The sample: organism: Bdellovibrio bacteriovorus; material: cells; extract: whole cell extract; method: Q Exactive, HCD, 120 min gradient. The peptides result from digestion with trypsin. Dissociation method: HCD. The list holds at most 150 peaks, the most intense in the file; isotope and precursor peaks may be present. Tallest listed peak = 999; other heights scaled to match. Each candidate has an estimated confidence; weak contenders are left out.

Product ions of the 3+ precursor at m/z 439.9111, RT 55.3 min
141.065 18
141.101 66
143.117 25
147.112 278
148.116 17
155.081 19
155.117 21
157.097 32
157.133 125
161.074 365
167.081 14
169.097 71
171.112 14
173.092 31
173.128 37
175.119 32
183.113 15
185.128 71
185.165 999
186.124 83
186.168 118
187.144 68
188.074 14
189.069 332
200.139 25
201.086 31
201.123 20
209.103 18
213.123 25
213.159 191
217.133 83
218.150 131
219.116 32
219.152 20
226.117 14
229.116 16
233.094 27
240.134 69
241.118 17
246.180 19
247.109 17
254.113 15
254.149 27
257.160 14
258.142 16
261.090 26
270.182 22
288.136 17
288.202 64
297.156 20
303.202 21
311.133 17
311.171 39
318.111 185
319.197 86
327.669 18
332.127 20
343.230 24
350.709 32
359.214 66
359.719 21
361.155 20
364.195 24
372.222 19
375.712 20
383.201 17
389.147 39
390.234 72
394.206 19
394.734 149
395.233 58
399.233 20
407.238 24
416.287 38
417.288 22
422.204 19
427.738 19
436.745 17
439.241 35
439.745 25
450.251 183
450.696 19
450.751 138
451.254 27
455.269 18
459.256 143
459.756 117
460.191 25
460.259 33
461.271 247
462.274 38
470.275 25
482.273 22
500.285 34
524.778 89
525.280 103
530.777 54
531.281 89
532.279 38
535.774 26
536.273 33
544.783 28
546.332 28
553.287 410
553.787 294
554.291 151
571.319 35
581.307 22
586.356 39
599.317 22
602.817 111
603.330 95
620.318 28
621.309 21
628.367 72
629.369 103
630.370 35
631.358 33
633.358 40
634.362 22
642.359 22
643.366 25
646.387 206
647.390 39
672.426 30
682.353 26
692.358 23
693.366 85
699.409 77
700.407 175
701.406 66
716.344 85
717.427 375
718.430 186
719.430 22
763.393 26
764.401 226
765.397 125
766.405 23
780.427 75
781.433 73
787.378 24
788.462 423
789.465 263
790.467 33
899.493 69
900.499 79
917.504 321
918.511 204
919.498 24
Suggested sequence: LVGMEAAK[Carbamidomethyl]AATAK
Probability correct: 90%
Molecular formula: C56H100N16O18S
Monoisotopic mass: 1316.7122 Da
Error: -0.6 ppm
Matched intensity: 68%
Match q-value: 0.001
Protein match: Large ribosomal subunit protein uL18 (rplR, Q6MJ28)
Location: 77-89
Protein's organism: Bdellovibrio bacteriovorus
Order taken from the database: none
Identified fragments:
m/z 185.165: a2
m/z 788.462: y8
m/z 553.287: y11 2+
m/z 717.427: y7
m/z 161.074: internal GM-CO
m/z 189.069: internal GM
m/z 917.504: y9
m/z 553.787: y11 2+ iso1
m/z 147.112: y1
m/z 789.465: y8 iso1
m/z 461.271: y5
m/z 646.387: y6
m/z 918.511: y9 iso1
m/z 213.159: b2
m/z 718.430: y7 iso1
m/z 318.111: internal GME
m/z 450.251: y9-H2O 2+
m/z 554.291: y11 2+ iso2
m/z 394.734: y8 2+
m/z 459.256: y9 2+
m/z 450.751: y9-H2O 2+ iso1
m/z 218.150: y2
m/z 186.168: a2 iso1
m/z 459.756: y9 2+ iso1
m/z 602.817: y12 2+
m/z 525.280: y10 2+ iso1
m/z 524.778: y10 2+
m/z 319.197: y3
m/z 900.499: y9-H2O iso1
m/z 699.409: y7-H2O
m/z 390.234: y4
m/z 899.493: y9-H2O
m/z 359.214: y7 2+
m/z 395.233: y8 2+ iso1
m/z 389.147: internal GMEA
m/z 647.390: y6 iso1
m/z 462.274: y5 iso1
m/z 460.259: y9 2+ iso2
m/z 790.467: y8 iso2
m/z 157.097: internal VG
m/z 201.086: internal EA
m/z 173.092: internal AT
m/z 233.094: internal ME-CO
m/z 451.254: y9-H2O 2+ iso2
m/z 261.090: internal ME
m/z 200.139: y2-H2O
m/z 270.182: b3
m/z 719.430: y7 iso2
m/z 359.719: y7 2+ iso1
m/z 201.123: y2-NH3
m/z 219.152: y2 iso1
m/z 399.233: internal AAK[Carbamidomethyl]A
m/z 332.127: internal MEA
m/z 155.081: internal AT-H2O
m/z 372.222: y4-H2O
m/z 288.136: internal VGM
m/z 148.116: y1 iso1
m/z 257.160: internal AK[Carbamidomethyl]